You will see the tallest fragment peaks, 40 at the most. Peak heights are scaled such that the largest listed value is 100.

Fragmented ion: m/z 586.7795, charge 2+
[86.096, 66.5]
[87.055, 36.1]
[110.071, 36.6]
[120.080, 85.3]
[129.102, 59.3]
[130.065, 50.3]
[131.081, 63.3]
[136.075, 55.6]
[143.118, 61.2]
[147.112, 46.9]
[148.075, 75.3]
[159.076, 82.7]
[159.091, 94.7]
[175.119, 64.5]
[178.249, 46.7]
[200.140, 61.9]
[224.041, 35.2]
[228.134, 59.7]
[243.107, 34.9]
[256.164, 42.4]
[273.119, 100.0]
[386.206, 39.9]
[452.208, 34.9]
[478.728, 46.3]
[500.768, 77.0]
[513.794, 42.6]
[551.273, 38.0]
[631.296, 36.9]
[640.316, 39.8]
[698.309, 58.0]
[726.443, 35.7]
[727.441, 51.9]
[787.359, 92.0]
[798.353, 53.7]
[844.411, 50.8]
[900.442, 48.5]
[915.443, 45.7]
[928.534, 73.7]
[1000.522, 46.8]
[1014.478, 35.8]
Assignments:
- 640.316: y6
- 787.359: y7
- 900.442: y8
- 1014.478: y9
- 159.076: b2
- 273.119: b3
- 386.206: b4
- 798.353: b8
- 131.081: a2
- 86.096: immonium L/I
- 87.055: immonium N
- 110.071: immonium H
- 159.091: immonium W
Candidate: SANLM[+15.9949]AGHWVA
Confidence in the match: 99%
Chemical formula: C51H77N15O15S
Calculated mass: 1171.5444 Da
Precursor mass error: +0.0 ppm
Cleavages seen: 5 of 10
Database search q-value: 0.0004
Measured neutral mass: 1171.544 Da

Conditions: Protease used: trypsin. Peptides were fragmented with HCD.